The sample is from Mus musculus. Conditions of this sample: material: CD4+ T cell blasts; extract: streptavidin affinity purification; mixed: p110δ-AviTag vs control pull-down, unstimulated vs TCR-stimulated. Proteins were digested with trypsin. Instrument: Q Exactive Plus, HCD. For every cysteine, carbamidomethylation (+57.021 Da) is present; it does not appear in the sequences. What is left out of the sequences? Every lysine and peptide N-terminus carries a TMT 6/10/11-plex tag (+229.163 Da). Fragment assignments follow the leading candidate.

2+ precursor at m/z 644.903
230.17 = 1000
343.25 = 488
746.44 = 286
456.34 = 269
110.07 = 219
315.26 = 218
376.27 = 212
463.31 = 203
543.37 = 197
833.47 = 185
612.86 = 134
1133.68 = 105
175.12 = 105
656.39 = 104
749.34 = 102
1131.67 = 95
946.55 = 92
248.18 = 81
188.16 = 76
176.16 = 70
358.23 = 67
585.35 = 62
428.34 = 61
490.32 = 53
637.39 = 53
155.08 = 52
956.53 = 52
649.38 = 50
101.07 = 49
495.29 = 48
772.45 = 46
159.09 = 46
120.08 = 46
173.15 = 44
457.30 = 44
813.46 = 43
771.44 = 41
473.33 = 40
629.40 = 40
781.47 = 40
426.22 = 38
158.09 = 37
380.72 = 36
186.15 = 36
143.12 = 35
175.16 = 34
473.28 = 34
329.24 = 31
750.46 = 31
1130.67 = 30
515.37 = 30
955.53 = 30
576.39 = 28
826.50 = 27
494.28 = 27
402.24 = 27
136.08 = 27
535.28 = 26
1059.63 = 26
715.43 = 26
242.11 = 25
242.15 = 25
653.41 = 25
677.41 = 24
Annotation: {"y1 +K": 376.27, "y2 +S": 463.31, "y3 +W": 649.38, "y4 +P": 746.44, "y5 +S": 833.47, "y6 +I": 946.55, "b1 +L": 343.25, "b2 +I": 456.34, "b3 +S": 543.37, "b5 +PW": 826.50, "a1": 315.26, "a2": 428.34, "a3": 515.37, "Imm-W": 159.09, "intact tag": 230.17}
Proposed peptide: LISPWSK
Probability: 0.99
Chemical formula: C56[13C]8H103N11[15N]2O14; Bond coverage: 6 of 6; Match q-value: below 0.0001; Source protein: Immunity-related GTPase family M protein 3 (Igtp, Q9DCE9); Protein's organism: Mus musculus; Observed mass: 1287.791 Da